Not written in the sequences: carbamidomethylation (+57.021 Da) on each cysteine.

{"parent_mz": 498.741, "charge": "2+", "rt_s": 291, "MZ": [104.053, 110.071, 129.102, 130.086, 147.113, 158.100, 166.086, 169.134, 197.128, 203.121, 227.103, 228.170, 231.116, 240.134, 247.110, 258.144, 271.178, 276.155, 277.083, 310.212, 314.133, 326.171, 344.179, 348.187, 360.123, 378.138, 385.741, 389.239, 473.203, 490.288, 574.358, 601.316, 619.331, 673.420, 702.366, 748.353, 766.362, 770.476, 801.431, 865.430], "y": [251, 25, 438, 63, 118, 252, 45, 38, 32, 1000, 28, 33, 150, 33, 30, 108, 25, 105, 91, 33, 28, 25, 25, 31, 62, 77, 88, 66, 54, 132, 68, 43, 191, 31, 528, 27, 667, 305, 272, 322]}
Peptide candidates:
  MVM(ox)ETIEK, probability 99%
Chemical formula: C41H73N9O15S2
Theoretical neutral mass: 995.4668 Da
Matched intensity: 78%
Bonds covered: 7 of 7
Explained peaks:
Imm-M 104.053
y1-H2O+ 129.102
y1-NH3+ 130.086
y1+ 147.113
a2+ 203.121
b2+ 231.116
VM(ox) internal 247.110
y2-H2O+ 258.144
y2+ 276.155
M(ox)E internal 277.083
ETI-H2O internal 326.171
ETI internal 344.179
y3+ 389.239
y4+ 490.288
y5-H2O+ 601.316
y5+ 619.331
y6-CH4SO+ 702.366
y6-H2O+ 748.353
y6+ 766.362
y7-CH4SO+ 801.431
y7+ 865.430

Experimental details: Peptides were generated by digestion with trypsin. Mass spectrometer: Orbitrap Fusion Lumos.